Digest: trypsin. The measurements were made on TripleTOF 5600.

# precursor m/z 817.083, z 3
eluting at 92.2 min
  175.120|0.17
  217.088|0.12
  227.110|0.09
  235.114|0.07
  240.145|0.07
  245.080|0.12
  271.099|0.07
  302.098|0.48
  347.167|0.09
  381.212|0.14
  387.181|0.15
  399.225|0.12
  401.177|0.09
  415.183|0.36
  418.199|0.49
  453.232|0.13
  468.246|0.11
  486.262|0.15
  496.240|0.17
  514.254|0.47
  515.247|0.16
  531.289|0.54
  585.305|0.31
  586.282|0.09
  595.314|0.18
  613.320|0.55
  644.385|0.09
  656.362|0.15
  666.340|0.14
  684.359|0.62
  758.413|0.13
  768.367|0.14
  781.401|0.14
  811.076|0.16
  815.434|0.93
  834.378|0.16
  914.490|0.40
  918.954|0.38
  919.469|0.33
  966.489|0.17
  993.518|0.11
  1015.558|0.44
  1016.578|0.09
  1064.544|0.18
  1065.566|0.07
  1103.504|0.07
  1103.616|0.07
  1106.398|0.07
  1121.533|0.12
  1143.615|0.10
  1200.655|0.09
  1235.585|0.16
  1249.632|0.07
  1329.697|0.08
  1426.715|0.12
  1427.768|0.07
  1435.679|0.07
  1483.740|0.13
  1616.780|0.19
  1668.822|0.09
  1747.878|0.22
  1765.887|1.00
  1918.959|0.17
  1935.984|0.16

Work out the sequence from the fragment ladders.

In neutral form, the 3+ precursor at m/z 817.083 has a mass of 2448.227 Da.

The y-ion series, read from the C-terminus, with a start of 19.018 (water plus a proton):
y1 175.120: +156.102 = R
y3 347.167: +172.047 = a gap consistent with D + G
y4 418.199: +71.032 = A
y5 531.289: +113.090 = L/I
y6 644.385: +113.096 = L/I
y7 758.413: +114.028 = N
y8 815.434: +57.021 = G
y9 914.490: +99.056 = V
y11 1143.615: +229.125 = a gap consistent with K + T, or Q + T
y12 1200.655: +57.040 = G
y13 1329.697: +129.042 = E
y(n) 1765.887: +436.190 = residues left unassigned
y(n) 1935.984: +170.097 = a gap consistent with A + V, or G + L/I
From the final y ion to the full peptide (MH+): 513.25 = residues left unassigned

b-ion ladder, read starting at the N-terminus, from a single proton (1.007):
b2 245.080: +244.073 = a gap consistent with D + E, or M(+15.99) + P
b3 302.098: +57.018 = G
b4 415.183: +113.085 = L/I
b5 514.254: +99.071 = V
b6 613.320: +99.066 = V
b7 684.359: +71.039 = A
b8 781.401: +97.042 = P
b10 966.489: +185.088 = a gap consistent with A + N, or G + Q
b(n) 1918.959: +952.470 = residues left unassigned

Across the two ladders, b 966.489 to the complement of y 1329.697: 154.06 = a gap consistent with G + P

These singly charged ions give only part of the sequence: [244.073]GLVVAP[185.088][154.06]EG[229.125]VGNLLA[172.047]R. I and L are not distinguished.

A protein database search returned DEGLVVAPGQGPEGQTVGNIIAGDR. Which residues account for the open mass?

244.073 = DE (calculated 244.070)
185.088 = GQ (calculated 185.080)
154.06 = GP (calculated 154.074)
229.125 = QT (calculated 229.106)
172.047 = GD (calculated 172.048)
Its calculated mass is 2448.224 Da, and the precursor gives 2448.227.

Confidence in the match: almost certain, 99%
Fragment annotation: 1765.887 = y18 | 815.434 = y8 | 684.359 = b7 | 613.320 = b6 | 531.289 = y5 | 418.199 = y4 | 302.098 = b3 | 514.254 = b5 | 1015.558 = y10 | 914.490 = y9 | 918.954 = y19^2 | 415.183 = b4 | 1747.878 = y18-H2O | 1616.780 = b17-H2O | 595.314 = b6-H2O | 966.489 = b10 | 175.120 = y1 | 496.240 = b5-H2O | 1918.959 = b20 | 811.076 = precursor-H2O^3 | 1935.984 = y20 | 656.362 = a7 | 781.401 = b8 | 666.340 = b7-H2O | 758.413 = y7 | 1483.740 = y15 | 399.225 = int(EGLV) | 1426.715 = y14 | 245.080 = b2 | 1143.615 = y11 | 347.167 = y3 | 401.177 = y4-NH3 | 644.385 = y6 | 1200.655 = y12 | 1668.822 = y17 | 1329.697 = y13 | 1065.566 = y22-H2O^2